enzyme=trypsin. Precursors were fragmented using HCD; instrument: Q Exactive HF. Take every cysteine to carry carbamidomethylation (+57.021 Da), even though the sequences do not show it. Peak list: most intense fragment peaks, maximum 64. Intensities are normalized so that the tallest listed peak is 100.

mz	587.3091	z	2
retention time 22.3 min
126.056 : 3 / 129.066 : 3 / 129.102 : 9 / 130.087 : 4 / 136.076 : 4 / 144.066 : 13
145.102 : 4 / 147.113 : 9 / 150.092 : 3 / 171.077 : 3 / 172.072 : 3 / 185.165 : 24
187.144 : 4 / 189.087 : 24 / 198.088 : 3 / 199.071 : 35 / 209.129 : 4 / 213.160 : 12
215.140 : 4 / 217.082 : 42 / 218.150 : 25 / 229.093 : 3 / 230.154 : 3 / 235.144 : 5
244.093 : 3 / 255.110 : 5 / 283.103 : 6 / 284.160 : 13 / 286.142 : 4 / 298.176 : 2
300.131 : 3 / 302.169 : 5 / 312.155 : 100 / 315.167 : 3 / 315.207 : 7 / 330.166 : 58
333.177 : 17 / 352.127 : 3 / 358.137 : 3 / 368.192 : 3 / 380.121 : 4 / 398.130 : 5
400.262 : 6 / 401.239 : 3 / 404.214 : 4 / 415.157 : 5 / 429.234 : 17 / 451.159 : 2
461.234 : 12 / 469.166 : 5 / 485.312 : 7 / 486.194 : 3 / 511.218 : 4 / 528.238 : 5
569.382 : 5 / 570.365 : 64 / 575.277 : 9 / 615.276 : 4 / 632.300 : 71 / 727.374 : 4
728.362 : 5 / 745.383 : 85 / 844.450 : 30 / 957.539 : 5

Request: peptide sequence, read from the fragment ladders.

Neutral precursor mass: 1172.604 Da, from m/z 587.3091 at charge 2+.

The y ions, taken from the C-terminus, build up from water plus a proton (19.018):
y1 147.113: +128.095 = K
y2 218.150: +71.037 = A
y3 333.177: +115.027 = D
y4 404.214: +71.037 = A
y5 461.234: +57.020 = G
y6 575.277: +114.043 = N
y7 632.300: +57.023 = G
y8 745.383: +113.083 = L/I
y9 844.450: +99.067 = V
y10 957.539: +113.089 = L/I
From the last y ion to the intact peptide (MH+): 216.07 = a gap that could be D + T, or E + S

b ions: N-terminus first, starting mass one proton (1.007):
b2 217.082: +216.075 = a gap that could be D + T, or E + S
b3 330.166: +113.084 = L/I
b4 429.234: +99.068 = V

Combined: (216.075 Da)LVLGNGADAK. These steps give only the mass of each gap. L is written for L/I.

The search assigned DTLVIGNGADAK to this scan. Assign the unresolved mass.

The gap of 216.075 is DT, calculated 216.075.
Total: 1172.604 Da calculated, 1172.604 Da from the precursor.

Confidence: 99%
Peak annotations: 129.066 = internal GA; 129.102 = y1-H2O+; 130.087 = y1-NH3+; 147.113 = y1+; 172.072 = internal GN; 185.165 = internal LV-CO; 187.144 = internal TL-CO; 189.087 = a2+; 199.071 = b2-H2O+; 213.160 = internal LV; 215.140 = internal TL; 217.082 = b2+; 218.150 = y2+; 229.093 = internal GNG; 244.093 = internal GAD; 300.131 = internal GNGA; 302.169 = a3+; 312.155 = b3-H2O+; 315.167 = y3-H2O+; 330.166 = b3+; 333.177 = y3+; 358.137 = internal NGAD; 401.239 = a4+; 404.214 = y4+; 429.234 = b4+; 461.234 = y5+; 575.277 = y6+; 615.276 = y7-NH3+; 632.300 = y7+; 727.374 = y8-H2O+; 728.362 = y8-NH3+; 745.383 = y8+; 844.450 = y9+; 957.539 = y10+